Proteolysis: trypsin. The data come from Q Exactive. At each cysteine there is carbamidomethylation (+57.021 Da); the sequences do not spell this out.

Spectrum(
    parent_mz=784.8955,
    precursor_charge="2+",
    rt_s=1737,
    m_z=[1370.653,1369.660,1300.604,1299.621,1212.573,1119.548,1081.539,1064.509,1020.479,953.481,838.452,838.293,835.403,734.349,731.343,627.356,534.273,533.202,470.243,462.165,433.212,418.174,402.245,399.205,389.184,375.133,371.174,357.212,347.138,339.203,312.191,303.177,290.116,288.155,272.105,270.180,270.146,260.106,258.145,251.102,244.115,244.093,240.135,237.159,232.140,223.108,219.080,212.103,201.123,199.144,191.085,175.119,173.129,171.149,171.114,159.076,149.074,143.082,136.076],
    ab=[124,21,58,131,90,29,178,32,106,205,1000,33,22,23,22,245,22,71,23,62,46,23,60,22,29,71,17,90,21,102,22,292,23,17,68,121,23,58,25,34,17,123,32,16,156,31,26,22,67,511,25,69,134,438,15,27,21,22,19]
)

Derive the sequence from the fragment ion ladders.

Precursor m/z = 784.8955, charge = 2+, neutral mass = 1567.776 Da.

Take water plus a proton (19.018) as the start and read the y series from the C-terminus:
y1 175.119: +156.101 = R
y2 232.140: +57.021 = G
y3 303.177: +71.037 = A
y4 402.245: +99.068 = V
y6 627.356: +225.111 = a gap, perhaps P + Q
y8 838.452: +211.096 = a gap, perhaps N + P
y9 953.481: +115.029 = D
y10 1081.539: +128.058 = Q
y11 1212.573: +131.034 = M
y12 1299.621: +87.048 = S
y13 1370.653: +71.032 = A
Remaining mass between the last y ion and MH+: 198.13 = a gap consistent with V + V

With a proton (1.007) as the starting point, the b ladder from the N-terminus reads:
b2 199.144: +198.137 = a gap consistent with V + V
b3 270.180: +71.036 = A
b4 357.212: +87.032 = S
b 731.343: +374.131 = a gap (residues unknown)

Result: [gap 198.137]ASMQD[gap 211.096][gap 225.111]VAGR, incomplete where a mass is shown.

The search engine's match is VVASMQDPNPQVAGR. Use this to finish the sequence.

VV weighs 198.137, for the gap of 198.137.
PN weighs 211.096, for the gap of 211.096.
PQ weighs 225.111, for the gap of 225.111.
Calculated mass 1567.778 Da; observed 1567.776 Da.

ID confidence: 99%
Annotated peaks:
838.452	y8
199.144	b2
171.149	a2
303.177	y3
627.356	y6
953.481	y9
1081.539	y10
232.140	y2
1299.621	y12
1370.653	y13
244.093	int QD
270.180	b3
339.203	b4-H2O
357.212	b4
1212.573	y11
375.133	int MQD
175.119	y1
272.105	int ASM-H2O
462.165	int SMQD
402.245	y4
260.106	int MQ
240.135	int VAS-H2O
1064.509	y10-NH3
389.184	int VASM
159.076	int AS
219.080	int SM
191.085	int SM-CO
258.145	int VAS
290.116	int ASM
470.243	b5-H2O
418.174	int ASMQ
731.343	b7
212.103	int PN
347.138	int SMQ
171.114	int VA